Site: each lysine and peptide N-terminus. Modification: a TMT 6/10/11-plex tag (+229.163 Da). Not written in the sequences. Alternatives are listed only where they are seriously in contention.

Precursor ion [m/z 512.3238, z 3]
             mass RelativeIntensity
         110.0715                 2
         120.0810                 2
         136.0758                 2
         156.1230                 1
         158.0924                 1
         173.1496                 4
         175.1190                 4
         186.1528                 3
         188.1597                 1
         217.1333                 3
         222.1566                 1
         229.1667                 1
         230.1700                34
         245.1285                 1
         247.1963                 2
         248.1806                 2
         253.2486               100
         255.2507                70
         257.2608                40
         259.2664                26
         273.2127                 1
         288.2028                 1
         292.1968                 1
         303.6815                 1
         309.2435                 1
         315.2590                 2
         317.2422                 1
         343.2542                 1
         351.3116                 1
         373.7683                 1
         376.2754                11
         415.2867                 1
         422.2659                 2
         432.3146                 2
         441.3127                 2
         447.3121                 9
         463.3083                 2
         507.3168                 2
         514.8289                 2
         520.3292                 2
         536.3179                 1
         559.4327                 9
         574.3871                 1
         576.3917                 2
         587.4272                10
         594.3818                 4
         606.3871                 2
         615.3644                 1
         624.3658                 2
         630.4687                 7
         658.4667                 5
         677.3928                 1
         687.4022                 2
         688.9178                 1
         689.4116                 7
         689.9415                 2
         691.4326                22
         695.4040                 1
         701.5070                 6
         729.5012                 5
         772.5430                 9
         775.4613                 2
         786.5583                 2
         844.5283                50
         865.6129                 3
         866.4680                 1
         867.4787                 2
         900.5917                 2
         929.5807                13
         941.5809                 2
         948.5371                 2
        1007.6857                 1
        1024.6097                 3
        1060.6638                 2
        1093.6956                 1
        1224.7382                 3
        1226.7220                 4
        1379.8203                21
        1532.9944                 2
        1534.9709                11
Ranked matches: {"KAADPFAK": "secure"}
Modified residues: only the fixed ones
Error: +0.5 ppm
Intensity explained: 31%
Cleavages seen: 7 of 7
Order not shown by the fragments: none
Annotation: 120.08 -> F immonium | 230.17 -> intact tag | 376.28 -> y1 | 447.31 -> y2 | 536.32 -> b6-NH3++ | 559.43 -> a1 | 587.43 -> b1 | 594.38 -> y3 | 630.47 -> a2 | 658.47 -> b2 | 691.43 -> y4 | 701.51 -> a3 | 729.50 -> b3 | 844.53 -> b4 | 941.58 -> b5 | 948.54 -> y7

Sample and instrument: Sample source (organism): Lathyrus oleraceus subsp. oleraceus. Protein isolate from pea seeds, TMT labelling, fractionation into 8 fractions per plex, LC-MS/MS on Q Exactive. The protease here was trypsin. For these measurements the instrument was Q Exactive.